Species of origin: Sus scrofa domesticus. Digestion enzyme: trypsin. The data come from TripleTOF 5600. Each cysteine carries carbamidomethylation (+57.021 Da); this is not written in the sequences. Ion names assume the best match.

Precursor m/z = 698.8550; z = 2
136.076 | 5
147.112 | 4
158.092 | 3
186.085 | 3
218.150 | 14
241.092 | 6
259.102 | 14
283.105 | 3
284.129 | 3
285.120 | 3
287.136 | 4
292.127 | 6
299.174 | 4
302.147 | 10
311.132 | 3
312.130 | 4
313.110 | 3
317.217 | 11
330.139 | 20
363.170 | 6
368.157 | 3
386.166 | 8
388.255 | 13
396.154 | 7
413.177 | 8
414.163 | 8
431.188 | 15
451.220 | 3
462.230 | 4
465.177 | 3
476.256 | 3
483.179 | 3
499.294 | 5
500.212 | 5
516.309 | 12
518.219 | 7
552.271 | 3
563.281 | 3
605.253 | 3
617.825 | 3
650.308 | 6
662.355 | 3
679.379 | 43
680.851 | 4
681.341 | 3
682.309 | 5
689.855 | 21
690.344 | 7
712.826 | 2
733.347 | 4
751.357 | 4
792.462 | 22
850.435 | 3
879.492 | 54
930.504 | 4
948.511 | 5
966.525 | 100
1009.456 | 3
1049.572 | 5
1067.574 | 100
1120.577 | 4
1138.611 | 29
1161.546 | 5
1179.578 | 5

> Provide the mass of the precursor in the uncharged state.
1395.695 Da [(m/z − 1.00728) × 2].

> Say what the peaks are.
136.076 is imm Y; 147.112 is y1; 158.092 is internal NA-CO; 186.085 is internal NA; 218.150 is y2; 241.092 is b3-H2O; 259.102 is b3; 287.136 is internal NAT; 292.127 is internal YQ; 299.174 is internal QAV; 302.147 is a4; 312.130 is b4-H2O; 313.110 is b4-NH3; 317.217 is y3; 330.139 is b4; 388.255 is y4; 413.177 is b5-H2O; 414.163 is b5-NH3; 431.188 is b5; 451.220 is internal SSLY; 499.294 is y5-NH3; 500.212 is b6-H2O; 516.309 is y5; 518.219 is b6; 605.253 is b7; 617.825 is y12-H2O++; 662.355 is y6-NH3; 679.379 is y6; 689.855 is parent-H2O++; 690.344 is parent-NH3++; 792.462 is y7; 879.492 is y8; 948.511 is y9-H2O; 966.525 is y9; 1009.456 is b10; 1049.572 is y10-H2O; 1067.574 is y10; 1138.611 is y11; 1161.546 is b12-H2O; 1179.578 is b12

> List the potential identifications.
GSNATSSLYQAVAK
Match probability: 99%

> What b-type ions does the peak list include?
b3, b4, b5, b6, b7, b10 and b12.

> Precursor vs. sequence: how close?
By calculation the m/z is 698.8570, which means an error of -2.8 ppm.

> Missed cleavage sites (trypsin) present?
No site was missed.

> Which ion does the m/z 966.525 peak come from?
The ion y9 accounts for m/z 966.525: the last 9 residues (SSLYQAVAK), charge 1+.